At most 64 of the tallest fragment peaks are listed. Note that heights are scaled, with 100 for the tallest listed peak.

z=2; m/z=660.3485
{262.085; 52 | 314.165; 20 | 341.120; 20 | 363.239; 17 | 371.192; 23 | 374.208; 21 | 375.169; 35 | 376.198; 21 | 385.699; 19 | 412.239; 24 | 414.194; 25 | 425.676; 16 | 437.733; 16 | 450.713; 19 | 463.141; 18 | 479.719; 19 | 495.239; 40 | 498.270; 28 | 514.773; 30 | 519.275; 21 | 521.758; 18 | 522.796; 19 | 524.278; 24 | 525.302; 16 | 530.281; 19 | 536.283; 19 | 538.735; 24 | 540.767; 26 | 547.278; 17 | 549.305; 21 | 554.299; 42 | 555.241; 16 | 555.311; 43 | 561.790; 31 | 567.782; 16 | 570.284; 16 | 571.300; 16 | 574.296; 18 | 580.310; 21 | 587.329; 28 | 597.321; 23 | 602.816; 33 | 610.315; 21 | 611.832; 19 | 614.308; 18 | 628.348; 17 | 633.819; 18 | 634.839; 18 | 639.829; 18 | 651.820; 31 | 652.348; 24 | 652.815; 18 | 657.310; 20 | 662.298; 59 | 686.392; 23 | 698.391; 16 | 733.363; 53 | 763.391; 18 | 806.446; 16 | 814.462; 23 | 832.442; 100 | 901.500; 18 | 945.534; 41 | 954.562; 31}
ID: NM[Oxidation]LIVETVDAAK [good]
Modifications: oxidation on M2
Precursor error: +1.7 ppm
Backbone bonds with an ion: 4 of 11
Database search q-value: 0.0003
Assigned peaks: 262.085: b2+ | 375.169: b3+ | 587.329: b5+ | 628.348: p-CH4SO++ | 733.363: y7+ | 832.442: y8+ | 945.534: y9+

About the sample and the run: The biological material was derived from Phocaeicola dorei CL02T00C15. Sample details: strain: CL02T00C15; medium: SAB+ broth. Peptides were generated by digestion with trypsin. Instrument: timsTOF Pro.